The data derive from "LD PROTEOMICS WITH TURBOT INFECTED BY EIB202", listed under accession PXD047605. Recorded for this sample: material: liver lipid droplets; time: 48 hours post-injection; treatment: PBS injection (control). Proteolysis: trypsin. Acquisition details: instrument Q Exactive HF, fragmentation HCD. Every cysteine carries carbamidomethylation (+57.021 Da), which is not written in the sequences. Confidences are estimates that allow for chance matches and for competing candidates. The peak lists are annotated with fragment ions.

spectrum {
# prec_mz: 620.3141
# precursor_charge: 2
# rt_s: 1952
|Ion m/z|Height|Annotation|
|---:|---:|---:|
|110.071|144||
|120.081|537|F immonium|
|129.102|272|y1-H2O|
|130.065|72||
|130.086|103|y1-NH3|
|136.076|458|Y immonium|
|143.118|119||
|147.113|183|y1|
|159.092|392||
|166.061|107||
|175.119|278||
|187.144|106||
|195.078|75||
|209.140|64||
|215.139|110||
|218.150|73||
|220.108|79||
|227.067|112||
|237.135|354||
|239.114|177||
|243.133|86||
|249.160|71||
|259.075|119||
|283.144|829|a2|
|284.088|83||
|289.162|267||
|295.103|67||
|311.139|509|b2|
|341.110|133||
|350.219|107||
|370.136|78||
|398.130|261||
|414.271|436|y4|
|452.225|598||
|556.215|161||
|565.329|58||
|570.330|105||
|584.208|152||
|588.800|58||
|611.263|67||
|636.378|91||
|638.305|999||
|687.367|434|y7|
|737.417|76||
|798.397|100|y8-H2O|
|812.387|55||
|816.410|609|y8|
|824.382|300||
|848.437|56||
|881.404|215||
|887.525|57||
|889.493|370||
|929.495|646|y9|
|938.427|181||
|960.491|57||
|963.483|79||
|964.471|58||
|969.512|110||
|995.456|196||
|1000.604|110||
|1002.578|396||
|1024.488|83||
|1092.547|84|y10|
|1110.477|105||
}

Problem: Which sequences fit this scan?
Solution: FYIEGSEPGLK - 99%
Looks chimeric with: EDGGGWWYNR [z=2] - 175.119 = y1, 289.162 = y2, 452.225 = y3, 638.305 = y4, 824.382 = y5, 881.404 = y6, 938.427 = y7, 1110.477 = y9